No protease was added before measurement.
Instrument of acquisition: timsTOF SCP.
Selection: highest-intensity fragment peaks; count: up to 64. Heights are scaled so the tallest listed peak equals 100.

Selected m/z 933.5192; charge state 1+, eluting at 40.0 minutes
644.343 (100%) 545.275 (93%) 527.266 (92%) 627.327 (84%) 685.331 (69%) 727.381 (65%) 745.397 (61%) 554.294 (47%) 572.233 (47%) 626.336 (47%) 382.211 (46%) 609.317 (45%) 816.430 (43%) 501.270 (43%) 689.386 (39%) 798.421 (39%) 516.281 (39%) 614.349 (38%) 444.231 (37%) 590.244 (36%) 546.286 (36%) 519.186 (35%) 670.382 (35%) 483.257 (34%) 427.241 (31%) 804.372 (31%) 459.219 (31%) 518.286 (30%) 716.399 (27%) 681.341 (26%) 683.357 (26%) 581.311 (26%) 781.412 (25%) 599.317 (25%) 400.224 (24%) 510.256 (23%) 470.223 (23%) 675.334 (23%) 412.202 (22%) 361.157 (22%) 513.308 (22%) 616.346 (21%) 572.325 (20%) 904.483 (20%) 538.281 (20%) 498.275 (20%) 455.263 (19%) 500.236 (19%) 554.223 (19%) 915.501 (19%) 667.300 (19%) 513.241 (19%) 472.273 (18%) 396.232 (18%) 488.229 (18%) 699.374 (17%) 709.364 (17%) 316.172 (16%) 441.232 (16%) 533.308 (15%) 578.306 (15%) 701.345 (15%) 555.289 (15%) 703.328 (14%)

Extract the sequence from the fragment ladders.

For the precursor at m/z 933.5192 in charge state 1+, the neutral mass is 932.512 Da.

The b series goes from the N-terminus, and its starting value is a proton (1.007):
b(n) 316.172: +315.165 = residues not identified by this step
b(n) 444.231: +128.059 = Q
b(n) 545.275: +101.044 = T
b(n) 644.343: +99.068 = V
b(n) 745.397: +101.054 = T
b(n) 816.430: +71.033 = A
Gap between the last b ion and the whole peptide (MH+, less water): 99.08 = V

That gives [315.165 Da]QTVTAV; these steps do not settle the rest.

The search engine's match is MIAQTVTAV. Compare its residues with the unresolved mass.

Gap 315.165 -> MIA (315.162)
The whole peptide comes to 932.500 Da, against 932.512 measured.

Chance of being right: 99%
Assigned peaks: [(644.343, "b6"), (545.275, "b5"), (527.266, "b5-H2O"), (627.327, "b6-NH3"), (727.381, "b7-H2O"), (745.397, "b7"), (626.336, "b6-H2O"), (816.430, "b8"), (689.386, "y7"), (798.421, "b8-H2O"), (444.231, "b4"), (546.286, "b5 isotope"), (400.224, "AQTV internal"), (616.346, "a6"), (915.501, "precursor-H2O"), (472.273, "y5-H2O"), (316.172, "b3")]